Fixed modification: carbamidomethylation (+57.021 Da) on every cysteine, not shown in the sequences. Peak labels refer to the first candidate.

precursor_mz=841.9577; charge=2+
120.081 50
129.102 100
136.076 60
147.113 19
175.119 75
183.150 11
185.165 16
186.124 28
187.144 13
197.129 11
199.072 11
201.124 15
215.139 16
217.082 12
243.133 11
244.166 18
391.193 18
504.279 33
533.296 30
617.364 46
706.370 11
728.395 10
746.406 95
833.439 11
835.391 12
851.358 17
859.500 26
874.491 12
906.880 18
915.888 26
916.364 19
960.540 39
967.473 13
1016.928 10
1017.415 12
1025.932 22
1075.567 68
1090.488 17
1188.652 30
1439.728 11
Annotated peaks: 175.12 [y1]; 728.40 [y11^2]; 746.41 [b6]; 874.49 [b7]; 833.44 [parent-NH3^2]; 504.28 [internal YLQV]; 136.08 [Imm-Y]
Assignment: ARELYLQVIQYMR
Assignment confidence: 0.75
Other contenders: VIQYFATIAATGDLAK isolated at M+1, 0.10
Neutral mass: 1681.901 Da

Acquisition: Sample organism: Homo sapiens. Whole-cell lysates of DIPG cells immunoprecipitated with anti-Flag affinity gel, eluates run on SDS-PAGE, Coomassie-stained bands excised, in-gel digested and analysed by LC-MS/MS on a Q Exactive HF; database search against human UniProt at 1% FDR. Conditions of this sample: material: anti-Flag immunoprecipitate from whole-cell lysate; extract: Flag affinity pull-down, SDS-PAGE gel bands. Digestion was done with trypsin. For these measurements the instrument was Q Exactive HF and fragmentation was done by HCD.